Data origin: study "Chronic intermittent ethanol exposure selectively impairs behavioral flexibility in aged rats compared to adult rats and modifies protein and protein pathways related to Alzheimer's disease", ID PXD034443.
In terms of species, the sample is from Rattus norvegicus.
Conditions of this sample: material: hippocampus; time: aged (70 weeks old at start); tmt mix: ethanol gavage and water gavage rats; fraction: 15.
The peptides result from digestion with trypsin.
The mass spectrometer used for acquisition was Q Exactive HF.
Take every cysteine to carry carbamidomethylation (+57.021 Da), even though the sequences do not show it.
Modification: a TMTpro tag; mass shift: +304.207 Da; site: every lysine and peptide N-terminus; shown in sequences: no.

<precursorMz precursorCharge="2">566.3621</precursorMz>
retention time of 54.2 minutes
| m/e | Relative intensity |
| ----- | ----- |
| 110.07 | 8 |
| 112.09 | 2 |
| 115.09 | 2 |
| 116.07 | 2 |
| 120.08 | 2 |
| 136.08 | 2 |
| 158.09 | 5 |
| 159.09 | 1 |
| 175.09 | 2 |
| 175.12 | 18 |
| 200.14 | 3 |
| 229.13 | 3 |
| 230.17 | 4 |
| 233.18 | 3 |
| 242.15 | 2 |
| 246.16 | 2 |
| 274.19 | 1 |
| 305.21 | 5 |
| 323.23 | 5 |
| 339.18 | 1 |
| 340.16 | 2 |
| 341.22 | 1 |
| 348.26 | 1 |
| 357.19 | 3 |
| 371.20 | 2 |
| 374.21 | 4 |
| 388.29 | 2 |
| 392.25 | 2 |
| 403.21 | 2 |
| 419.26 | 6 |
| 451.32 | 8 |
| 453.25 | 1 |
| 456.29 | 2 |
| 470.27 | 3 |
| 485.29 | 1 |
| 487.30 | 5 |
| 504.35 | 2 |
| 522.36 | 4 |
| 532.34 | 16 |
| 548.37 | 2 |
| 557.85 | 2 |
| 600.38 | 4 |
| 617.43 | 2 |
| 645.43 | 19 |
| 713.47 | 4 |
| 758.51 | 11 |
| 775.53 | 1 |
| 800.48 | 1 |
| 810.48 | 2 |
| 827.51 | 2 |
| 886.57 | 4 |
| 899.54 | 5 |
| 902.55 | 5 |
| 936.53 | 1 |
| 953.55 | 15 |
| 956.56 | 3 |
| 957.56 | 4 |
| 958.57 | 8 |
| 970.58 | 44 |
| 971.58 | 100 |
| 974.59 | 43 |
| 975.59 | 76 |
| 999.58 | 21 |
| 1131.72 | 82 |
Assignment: NLLLQAR
Confidence: confident
Modifications: only the fixed ones | Chemical formula: C44[13C]7H91N13[15N]2O13 | Precursor neutral mass: 1130.710 Da
Fragment annotation: 1131.72 is precursor; 645.43 is b3; 175.12 is y1; 532.34 is b2; 758.51 is b4; 419.26 is b1; 487.30 is y4; 158.09 is y1-NH3; 305.21 is cleaved tag; 886.57 is b5; 713.47 is y6; 374.21 is y3; 600.38 is y5; 470.27 is y4-NH3; 357.19 is y3-NH3; 229.13 is y2-NH3; 246.16 is y2; 504.35 is a2; 557.85 is precursor-NH3++; 617.43 is a3; 112.09 is imm R-NH3